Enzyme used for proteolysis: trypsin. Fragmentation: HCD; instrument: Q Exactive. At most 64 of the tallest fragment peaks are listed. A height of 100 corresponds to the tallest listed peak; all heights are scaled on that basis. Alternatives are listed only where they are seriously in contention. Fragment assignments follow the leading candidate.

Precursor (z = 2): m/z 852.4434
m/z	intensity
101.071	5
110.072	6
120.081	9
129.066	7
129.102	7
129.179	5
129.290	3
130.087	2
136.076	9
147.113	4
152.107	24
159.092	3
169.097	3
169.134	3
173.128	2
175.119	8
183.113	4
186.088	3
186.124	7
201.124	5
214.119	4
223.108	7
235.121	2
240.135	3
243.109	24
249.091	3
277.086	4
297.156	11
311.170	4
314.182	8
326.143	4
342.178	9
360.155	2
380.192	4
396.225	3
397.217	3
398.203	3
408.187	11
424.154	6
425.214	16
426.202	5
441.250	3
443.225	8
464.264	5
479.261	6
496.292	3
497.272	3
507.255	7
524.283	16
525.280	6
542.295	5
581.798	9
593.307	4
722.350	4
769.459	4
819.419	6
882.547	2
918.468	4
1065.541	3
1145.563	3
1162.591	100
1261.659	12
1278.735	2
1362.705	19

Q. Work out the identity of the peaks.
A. y1 at 175.119, y4 at 464.264, y5 at 593.307, y6 at 722.350, y7 at 918.468, y8 at 1065.541, y9 at 1162.591, y9^2 at 581.798, y10 at 1261.659, y11 at 1362.705, b2 at 129.066, b3 at 243.109, b4 at 342.178, b5 at 443.225, b6 at 542.295, y9-NH3 at 1145.563, b5-H2O at 425.214, b5-NH3 at 426.202, b6-H2O at 524.283, a2 at 101.071, a4 at 314.182, internal VT-CO at 173.128, internal VT-H2O at 183.113, internal AN at 186.088, internal NV-CO at 186.124, internal VT at 201.124, internal NV at 214.119, internal PFK[Crotonyl] at 441.250, immonium F at 120.081

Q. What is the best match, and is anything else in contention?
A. GANVTVPFK[Crotonyl]EEAFAR
Confidence: 0.99

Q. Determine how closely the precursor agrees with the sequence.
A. Compared with the calculated m/z (852.4412), the error amounts to +2.6 ppm.

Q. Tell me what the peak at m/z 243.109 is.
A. You are looking at b3 at m/z 243.109, which corresponds to the first 3 residues (GAN), charge 1+.

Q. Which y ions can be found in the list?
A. y1, y4, y5, y6, y7, y8, y9, y10 and y11.

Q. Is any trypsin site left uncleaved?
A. Missed sites: 0.